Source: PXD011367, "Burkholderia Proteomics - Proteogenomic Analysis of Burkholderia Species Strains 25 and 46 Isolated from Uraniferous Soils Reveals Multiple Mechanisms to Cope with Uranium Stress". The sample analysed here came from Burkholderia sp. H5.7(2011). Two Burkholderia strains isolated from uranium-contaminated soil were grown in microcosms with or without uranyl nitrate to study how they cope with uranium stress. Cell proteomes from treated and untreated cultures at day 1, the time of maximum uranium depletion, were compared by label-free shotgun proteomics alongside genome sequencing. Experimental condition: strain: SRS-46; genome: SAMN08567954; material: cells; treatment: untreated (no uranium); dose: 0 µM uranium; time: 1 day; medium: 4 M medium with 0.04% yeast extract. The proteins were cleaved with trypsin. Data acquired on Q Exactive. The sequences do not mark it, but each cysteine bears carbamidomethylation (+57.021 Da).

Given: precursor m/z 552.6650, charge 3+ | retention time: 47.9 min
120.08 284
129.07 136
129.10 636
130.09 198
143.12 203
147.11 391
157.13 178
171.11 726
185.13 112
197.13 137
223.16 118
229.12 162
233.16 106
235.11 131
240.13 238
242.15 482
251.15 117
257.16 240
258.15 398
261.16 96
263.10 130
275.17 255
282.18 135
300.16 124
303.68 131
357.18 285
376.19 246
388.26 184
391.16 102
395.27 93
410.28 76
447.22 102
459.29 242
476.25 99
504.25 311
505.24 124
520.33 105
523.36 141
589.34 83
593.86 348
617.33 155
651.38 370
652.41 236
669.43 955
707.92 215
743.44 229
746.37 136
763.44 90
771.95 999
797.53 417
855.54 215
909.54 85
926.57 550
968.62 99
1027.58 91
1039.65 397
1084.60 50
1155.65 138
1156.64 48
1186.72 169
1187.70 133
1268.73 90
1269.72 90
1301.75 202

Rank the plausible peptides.
* IGALDFLEKPIALQK (prob. 99%)

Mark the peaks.
mz,ion
120.08,immonium F
129.07,internal GA
129.10,y(1)-H2O
130.09,y(1)-NH3
143.12,a(2)
147.11,y(1)
157.13,internal AL-CO
171.11,b(2)
185.13,internal AL
229.12,internal LD
233.16,internal FL-CO
235.11,internal DF-CO
242.15,b(3)
257.16,y(2)-H2O
258.15,y(2)-NH3
261.16,internal FL
263.10,internal DF
275.17,y(2)
282.18,internal PIA
300.16,internal ALD
357.18,internal GALD
376.19,internal LDF
388.26,y(3)
395.27,internal PIAL
410.28,internal KPIA
447.22,internal ALDF
459.29,y(4)
520.33,y(9) 2+
589.34,a(6)
593.86,y(10) 2+
617.33,b(6)
651.38,y(11) 2+
652.41,y(6)-NH3
669.43,y(6)
707.92,y(12) 2+
743.44,y(13) 2+
763.44,y(14)-NH3 2+
771.95,y(14) 2+
797.53,y(7)
909.54,y(8)-NH3
926.57,y(8)
1039.65,y(9)
1084.60,b(10)
1186.72,y(10)
1268.73,b(12)
1301.75,y(11)

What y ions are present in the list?
y1, y2, y3, y4, y6, y7, y8, y9, y10, y11, y12, y13 and y14.